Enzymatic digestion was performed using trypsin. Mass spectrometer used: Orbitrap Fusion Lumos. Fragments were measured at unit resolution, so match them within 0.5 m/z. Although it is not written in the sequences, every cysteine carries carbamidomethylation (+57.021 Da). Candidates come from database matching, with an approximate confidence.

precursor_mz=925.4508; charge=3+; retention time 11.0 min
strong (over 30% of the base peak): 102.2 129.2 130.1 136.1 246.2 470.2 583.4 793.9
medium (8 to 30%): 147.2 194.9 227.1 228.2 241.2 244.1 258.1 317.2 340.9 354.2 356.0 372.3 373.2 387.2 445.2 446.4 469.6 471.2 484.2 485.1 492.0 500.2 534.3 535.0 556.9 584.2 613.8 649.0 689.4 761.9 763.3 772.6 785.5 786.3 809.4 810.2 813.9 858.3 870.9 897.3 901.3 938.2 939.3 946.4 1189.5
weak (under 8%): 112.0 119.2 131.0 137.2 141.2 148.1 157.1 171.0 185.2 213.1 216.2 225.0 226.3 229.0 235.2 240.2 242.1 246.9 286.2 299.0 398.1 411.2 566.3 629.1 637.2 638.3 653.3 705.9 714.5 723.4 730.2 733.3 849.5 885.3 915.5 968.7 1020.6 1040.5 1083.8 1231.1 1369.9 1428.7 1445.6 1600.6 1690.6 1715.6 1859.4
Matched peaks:
y1 +K	147.2
y2 +V	246.2
y3 +A	317.2
y4 +E	446.4
y6 +NE	689.4
y8 +QE	946.4
y12	1445.6
y12 2+	723.4
b2 +RT	258.1
b4 +PD	470.2
b5 +L	583.4
b6 2+ +P	340.9
b7 +E	809.4
b9 2+ +EE	534.3
b13 2+	793.9
b14 2+ +E	858.3
y12-NH3	1428.7
y12-H2O 2+	714.5
b2-H2O	240.2
b2-NH3	241.2
b5-NH3	566.3
b14-H2O 2+	849.5
a1 or y1-H2O	129.2
Y immonium	136.1
b4 M+1	471.2
b5 M+1	584.2
Proposed peptides:
1) RTPDLPEEEYVKEEIQENEEAVK - 0.99
Mods: none | Elemental formula: C119H188N30O46 | Monoisotopic mass: 2773.3294 Da | Backbone bonds with an ion: 15 of 22 | Order not shown by the fragments: R1-T2, P3-D4, Y10-V11, K12-E13, Q16-E17, N18-E19